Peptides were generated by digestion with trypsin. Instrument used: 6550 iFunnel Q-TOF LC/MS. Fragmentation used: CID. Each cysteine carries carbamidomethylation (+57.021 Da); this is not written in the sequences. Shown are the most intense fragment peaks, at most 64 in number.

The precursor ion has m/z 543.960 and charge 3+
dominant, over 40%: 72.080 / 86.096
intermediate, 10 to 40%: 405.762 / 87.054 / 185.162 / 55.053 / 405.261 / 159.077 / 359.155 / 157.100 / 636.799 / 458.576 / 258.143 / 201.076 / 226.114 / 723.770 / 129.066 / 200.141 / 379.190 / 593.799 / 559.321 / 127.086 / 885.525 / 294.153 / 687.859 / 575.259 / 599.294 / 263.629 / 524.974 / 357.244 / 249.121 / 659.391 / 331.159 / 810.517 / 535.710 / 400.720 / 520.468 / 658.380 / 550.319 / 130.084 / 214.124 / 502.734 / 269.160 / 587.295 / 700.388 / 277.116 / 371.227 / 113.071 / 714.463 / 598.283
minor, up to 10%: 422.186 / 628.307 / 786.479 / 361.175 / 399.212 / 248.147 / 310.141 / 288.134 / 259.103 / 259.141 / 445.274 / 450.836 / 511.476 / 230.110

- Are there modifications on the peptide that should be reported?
  The answer is no.

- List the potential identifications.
  #1 ASAETWVNLVNGLQK | high, 99%

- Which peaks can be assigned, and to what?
  72.08 -> immonium V, 86.10 -> immonium L/I, 87.05 -> immonium N, 130.08 -> y1-NH3, 159.08 -> b2, 230.11 -> b3, 258.14 -> y2-NH3, 331.16 -> a4, 359.16 -> b4, 371.23 -> y3-NH3, 445.27 -> y4, 559.32 -> y5, 658.38 -> y6, 885.53 -> y8

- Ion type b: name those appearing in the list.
  b2, b3 and b4.